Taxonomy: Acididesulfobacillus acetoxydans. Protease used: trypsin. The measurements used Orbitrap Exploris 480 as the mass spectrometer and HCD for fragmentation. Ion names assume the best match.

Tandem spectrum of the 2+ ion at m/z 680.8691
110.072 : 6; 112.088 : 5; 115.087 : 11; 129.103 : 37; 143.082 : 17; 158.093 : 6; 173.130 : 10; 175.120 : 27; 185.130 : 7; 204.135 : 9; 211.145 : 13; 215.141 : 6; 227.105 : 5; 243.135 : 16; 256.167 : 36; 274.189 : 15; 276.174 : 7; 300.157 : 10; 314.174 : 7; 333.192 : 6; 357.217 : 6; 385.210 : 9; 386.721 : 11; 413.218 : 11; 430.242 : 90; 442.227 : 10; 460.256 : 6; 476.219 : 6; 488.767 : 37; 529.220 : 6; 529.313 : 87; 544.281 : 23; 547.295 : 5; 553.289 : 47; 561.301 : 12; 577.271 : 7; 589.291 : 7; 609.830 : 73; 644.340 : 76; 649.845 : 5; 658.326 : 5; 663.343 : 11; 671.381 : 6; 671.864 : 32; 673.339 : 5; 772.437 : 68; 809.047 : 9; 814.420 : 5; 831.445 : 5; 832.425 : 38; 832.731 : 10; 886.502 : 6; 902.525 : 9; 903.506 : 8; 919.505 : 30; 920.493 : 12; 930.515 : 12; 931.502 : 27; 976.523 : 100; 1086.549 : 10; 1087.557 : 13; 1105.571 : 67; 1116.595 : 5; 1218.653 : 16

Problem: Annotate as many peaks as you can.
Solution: 175.120 is y1 +R, 333.192 is y3 +GT, 430.242 is y4 +P, 529.313 is y5 +V, 644.340 is y6 +D, 772.437 is y7 +K, 386.721 is y7^2+, 919.505 is y8 +F, 460.256 is y8^2+, 976.523 is y9 +G, 488.767 is y9^2+, 1105.571 is y10 +E, 553.289 is y10^2+, 1218.653 is y11 +L, 609.830 is y11^2+, 143.082 is b2 +AA, 256.167 is b3 +L, 385.210 is b4 +E, 832.425 is b8, 931.502 is b9 +V, 158.093 is y1-NH3, 413.218 is y4-NH3, 1087.557 is y10-H2O, 544.281 is y10-H2O^2+, 814.420 is b8-H2O, 115.087 is a2, 357.217 is a4, 671.864 is parent-H2O^2+, 185.130 is internal-AL, 215.141 is internal-LE-CO, 243.135 is internal-LE, 276.174 is internal-FK, 300.157 is internal-LEG, 314.174 is internal-ALE, 112.088 is imm. R-NH3

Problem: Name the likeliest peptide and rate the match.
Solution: AALEGFKDVPGTR
ID confidence: high, 99%

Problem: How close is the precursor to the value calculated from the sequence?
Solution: Error +6.6 ppm vs. calculated m/z 680.8646.

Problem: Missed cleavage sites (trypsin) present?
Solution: 1; cleavage was missed after K7.

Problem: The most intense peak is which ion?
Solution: The ion y9 accounts for m/z 976.523: the last 9 residues (GFKDVPGTR), charge 1+.

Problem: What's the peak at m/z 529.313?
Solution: m/z 529.313 corresponds to y5, i.e. the last 5 residues (VPGTR), charge 1+.